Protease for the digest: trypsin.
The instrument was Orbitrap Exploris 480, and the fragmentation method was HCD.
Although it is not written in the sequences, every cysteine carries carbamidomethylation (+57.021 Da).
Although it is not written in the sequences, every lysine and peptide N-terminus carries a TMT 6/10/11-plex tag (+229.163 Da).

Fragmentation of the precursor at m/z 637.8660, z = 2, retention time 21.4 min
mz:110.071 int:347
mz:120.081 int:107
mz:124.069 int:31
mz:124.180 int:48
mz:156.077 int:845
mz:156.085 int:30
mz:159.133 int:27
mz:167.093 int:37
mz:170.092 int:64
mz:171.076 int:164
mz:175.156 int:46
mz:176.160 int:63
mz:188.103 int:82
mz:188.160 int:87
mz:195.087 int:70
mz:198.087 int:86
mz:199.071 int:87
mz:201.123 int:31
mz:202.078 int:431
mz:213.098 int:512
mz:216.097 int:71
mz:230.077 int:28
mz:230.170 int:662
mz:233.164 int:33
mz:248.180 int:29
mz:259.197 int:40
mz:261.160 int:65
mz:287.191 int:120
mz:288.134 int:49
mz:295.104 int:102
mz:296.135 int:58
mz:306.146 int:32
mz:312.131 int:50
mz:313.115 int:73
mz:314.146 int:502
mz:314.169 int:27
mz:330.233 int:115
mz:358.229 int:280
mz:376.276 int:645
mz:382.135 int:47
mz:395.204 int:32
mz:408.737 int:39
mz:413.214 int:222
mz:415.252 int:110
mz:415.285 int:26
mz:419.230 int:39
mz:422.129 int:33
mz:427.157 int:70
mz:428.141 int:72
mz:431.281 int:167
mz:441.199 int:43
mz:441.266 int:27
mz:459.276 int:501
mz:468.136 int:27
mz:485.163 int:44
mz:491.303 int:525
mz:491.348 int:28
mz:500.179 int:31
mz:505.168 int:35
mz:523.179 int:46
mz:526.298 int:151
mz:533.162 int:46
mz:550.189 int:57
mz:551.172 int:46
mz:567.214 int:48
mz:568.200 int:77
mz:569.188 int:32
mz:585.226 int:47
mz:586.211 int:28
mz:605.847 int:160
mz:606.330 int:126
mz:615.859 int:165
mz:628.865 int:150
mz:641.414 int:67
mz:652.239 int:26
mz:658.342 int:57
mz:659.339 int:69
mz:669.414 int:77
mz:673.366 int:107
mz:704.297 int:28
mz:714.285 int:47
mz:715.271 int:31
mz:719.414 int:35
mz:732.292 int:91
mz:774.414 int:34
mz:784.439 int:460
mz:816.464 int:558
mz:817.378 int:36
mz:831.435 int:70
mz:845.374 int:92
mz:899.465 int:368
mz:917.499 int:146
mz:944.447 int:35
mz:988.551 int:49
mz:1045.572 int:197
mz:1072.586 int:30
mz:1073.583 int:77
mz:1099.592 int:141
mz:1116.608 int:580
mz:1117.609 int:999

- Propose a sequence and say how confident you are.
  {"GATPLDDK": 0.90}

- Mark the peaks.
  376.276 (y1) | 491.303 (y2) | 606.330 (y3) | 719.414 (y4) | 816.464 (y5) | 408.737 (y5 2+) | 988.551 (y7) | 287.191 (b1) | 358.229 (b2) | 459.276 (b3) | 669.414 (b5) | 784.439 (b6) | 899.465 (b7) | 441.266 (b3-H2O) | 259.197 (a1) | 330.233 (a2) | 431.281 (a3) | 641.414 (a5) | 628.865 (parent-H2O 2+) | 441.199 (PLDD internal) | 230.170 (whole tag)

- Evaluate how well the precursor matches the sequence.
  We calculate m/z 637.8715, so the error is -8.6 ppm.